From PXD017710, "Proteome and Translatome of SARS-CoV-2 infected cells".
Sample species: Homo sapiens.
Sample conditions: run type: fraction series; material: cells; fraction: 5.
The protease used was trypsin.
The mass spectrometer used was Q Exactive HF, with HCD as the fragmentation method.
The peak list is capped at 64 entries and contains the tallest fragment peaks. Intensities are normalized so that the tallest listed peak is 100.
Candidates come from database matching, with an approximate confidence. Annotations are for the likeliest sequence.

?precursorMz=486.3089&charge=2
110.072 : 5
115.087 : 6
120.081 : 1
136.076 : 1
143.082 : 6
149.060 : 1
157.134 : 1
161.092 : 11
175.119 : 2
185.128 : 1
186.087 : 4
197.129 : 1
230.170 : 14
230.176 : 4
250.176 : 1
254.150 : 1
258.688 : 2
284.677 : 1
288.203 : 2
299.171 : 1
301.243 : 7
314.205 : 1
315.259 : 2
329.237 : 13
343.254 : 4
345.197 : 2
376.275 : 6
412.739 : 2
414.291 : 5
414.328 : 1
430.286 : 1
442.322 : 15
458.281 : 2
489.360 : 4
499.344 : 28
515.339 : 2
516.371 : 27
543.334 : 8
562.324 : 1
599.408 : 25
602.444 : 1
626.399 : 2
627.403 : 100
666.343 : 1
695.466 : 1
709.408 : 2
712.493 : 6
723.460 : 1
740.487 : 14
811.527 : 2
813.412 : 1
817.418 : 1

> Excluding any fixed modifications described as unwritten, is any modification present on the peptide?
Yes, it carries a TMT 6/10/11-plex tag on the N-terminus.

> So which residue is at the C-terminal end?
Alanine, written A.

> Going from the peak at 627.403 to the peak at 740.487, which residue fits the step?
The separation is 113.084, consistent with leucine or isoleucine (L/I) at residue mass 113.084.

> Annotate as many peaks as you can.
161.092 (y2) | 329.237 (b1) | 442.322 (b2) | 499.344 (b3) | 627.403 (b4) | 740.487 (b5) | 811.527 (b6) | 143.082 (y2-H2O) | 723.460 (b5-NH3) | 301.243 (a1) | 414.328 (a2) | 599.408 (a4) | 712.493 (a5) | 157.134 (int. LA-CO) | 185.128 (int. LA) | 186.087 (int. GQ) | 299.171 (int. LGQ) | 230.170 (whole tag)

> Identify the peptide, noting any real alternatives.
(+229.16)-VLGQLAAA 0.99

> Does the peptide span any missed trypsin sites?
None present.

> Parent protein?
Breast cancer anti-estrogen resistance protein 1 (BCAR1, P56945), residues 863 to 870.

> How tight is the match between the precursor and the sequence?
The calculated m/z equals 486.3080; accordingly, the error equals +1.9 ppm.